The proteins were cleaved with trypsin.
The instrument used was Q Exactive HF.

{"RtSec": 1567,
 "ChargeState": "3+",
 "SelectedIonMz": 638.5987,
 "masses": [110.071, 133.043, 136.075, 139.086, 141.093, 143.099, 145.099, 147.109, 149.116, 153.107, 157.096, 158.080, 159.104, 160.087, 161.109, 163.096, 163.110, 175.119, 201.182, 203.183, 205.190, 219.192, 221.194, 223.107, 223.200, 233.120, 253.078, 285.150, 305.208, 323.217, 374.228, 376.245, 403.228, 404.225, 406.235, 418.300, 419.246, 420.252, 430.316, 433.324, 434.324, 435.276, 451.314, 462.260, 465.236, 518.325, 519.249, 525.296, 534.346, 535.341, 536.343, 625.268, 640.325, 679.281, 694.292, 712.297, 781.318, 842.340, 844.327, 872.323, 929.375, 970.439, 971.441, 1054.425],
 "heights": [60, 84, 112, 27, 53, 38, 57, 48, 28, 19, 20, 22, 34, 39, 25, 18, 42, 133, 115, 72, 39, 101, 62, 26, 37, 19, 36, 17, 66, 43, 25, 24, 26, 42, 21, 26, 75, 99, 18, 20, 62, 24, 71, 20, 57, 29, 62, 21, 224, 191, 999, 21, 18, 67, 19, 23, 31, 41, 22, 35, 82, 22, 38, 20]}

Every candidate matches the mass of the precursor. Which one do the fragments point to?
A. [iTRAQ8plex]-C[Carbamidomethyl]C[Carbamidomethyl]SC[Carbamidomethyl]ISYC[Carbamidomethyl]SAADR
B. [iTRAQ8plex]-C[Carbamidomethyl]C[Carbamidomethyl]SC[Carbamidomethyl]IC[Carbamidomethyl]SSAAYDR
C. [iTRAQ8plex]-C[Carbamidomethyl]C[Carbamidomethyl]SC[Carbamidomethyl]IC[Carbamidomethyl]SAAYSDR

[iTRAQ8plex]-C[Carbamidomethyl]C[Carbamidomethyl]SC[Carbamidomethyl]ISYC[Carbamidomethyl]SAADR, candidate A. Tally of matched b and y ions: 9 for A, 6 for B and 6 for C.

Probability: 99%
Fragment assignments:
133.043: imm C(cam)
136.075: imm Y
175.119: y1
305.208: intact tag
465.236: b1
519.249: y5
625.268: b2
679.281: y6
694.292: b3-H2O
712.297: b3
842.340: y7
872.323: b4
929.375: y8
1054.425: b6-H2O